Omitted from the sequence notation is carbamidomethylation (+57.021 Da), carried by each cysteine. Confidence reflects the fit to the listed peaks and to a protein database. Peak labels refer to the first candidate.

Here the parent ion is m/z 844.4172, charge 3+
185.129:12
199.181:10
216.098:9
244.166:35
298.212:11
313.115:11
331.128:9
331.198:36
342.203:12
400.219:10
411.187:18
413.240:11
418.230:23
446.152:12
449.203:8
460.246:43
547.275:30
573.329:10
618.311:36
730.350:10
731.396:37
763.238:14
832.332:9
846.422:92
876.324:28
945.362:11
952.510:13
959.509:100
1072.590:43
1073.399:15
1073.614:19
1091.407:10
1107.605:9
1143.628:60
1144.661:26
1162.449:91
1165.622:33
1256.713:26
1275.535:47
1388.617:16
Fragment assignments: int(AL) (185.129), int(SQ) (216.098), y2 (244.166), int(ALI) (298.212), b3-H2O (313.115), b3 (331.128), y3 (331.198), int(LID) (342.203), y4-H2O (400.219), int(ALID) (413.240), y4 (418.230), b4 (446.152), y5 (547.275), y6 (618.311), y7 (731.396), b7 (763.238), y8 (846.422), b8 (876.324), y9 (959.509), y10 (1072.590), b10-H2O (1073.399), b10 (1091.407), y11 (1143.628), b11 (1162.449), y12 (1256.713), b12 (1275.535), b13 (1388.617)
Best hit: DSQDSDDLSQALIALIDLAESSPK (0.99)
Formula: C106H175N27O44
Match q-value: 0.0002
From protein: Importin N-terminal domain-containing protein (SMACR_03526, A0A8S9A677)
Location: 235-258
Neutral mass: 2530.230 Da
Stretches of unproven order: D1-Q3, S5-D7, S9-Q10, P23-K24

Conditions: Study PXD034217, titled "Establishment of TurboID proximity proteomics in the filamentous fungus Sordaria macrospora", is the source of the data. The sample was taken from Sordaria macrospora. Conditions of this sample: material: mycelium; medium: Sordaria Westergaard's medium with 50 nM biotin and 40 mg/L arginine; time: 4 days growth; treatment: biotin boost 10 µM, 30 min; extract: biotin affinity purification (Strep-Tactin). The peptides result from digestion with trypsin. Data were collected on Q Exactive HF. Note that fragments of known charge are reported as if singly charged.